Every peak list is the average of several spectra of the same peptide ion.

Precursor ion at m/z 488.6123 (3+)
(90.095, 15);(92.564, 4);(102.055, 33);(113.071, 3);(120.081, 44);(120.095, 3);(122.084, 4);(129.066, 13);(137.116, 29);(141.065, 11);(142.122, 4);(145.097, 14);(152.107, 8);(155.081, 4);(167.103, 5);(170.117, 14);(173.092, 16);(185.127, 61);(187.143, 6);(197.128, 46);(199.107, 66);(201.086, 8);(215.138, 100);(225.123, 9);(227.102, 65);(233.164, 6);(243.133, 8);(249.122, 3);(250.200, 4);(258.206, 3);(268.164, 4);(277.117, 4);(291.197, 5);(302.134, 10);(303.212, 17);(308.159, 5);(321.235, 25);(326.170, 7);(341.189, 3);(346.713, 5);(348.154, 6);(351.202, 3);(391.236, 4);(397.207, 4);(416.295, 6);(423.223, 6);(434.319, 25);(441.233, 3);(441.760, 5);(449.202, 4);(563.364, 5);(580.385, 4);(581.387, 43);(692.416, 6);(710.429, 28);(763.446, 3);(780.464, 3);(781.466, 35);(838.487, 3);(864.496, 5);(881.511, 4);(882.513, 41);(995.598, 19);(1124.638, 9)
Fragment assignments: a1 102.055, immonium F 120.081, TA-CO internal 145.097, TA-H2O internal 155.081, TA internal 173.092, y1 185.127, PE-CO internal 199.107, AE internal 201.086, a2 215.138, b2-H2O 225.123, PE internal 227.102, b2 243.133, EF-CO internal 249.122, IK(+8) internal 250.200, EF internal 277.117, y4 2+ 291.197, TAE internal 302.134, y2 321.235, y5-H2O 2+ 346.713, AEF internal 348.154, y6 2+ 391.236, y3 434.319, PELT internal 441.233, y7 2+ 441.760, TAEF internal 449.202, y4 581.387, y5-H2O 692.416, y5 710.429, y6 781.466, y7-H2O 864.496, y7 882.513, y8 995.598, y9 1124.638
Peptide candidates:
1. ELPELTAEFIK(+8)R(+10) (99%)
PTMs: a heavy SILAC label on K11 and a heavy SILAC label on R12
Intensity explained: 74%
Bonds covered: 10 of 11
Source protein: Trigger factor (tig, P0A850)

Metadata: Sample species: Escherichia coli. Fragmentation by HCD.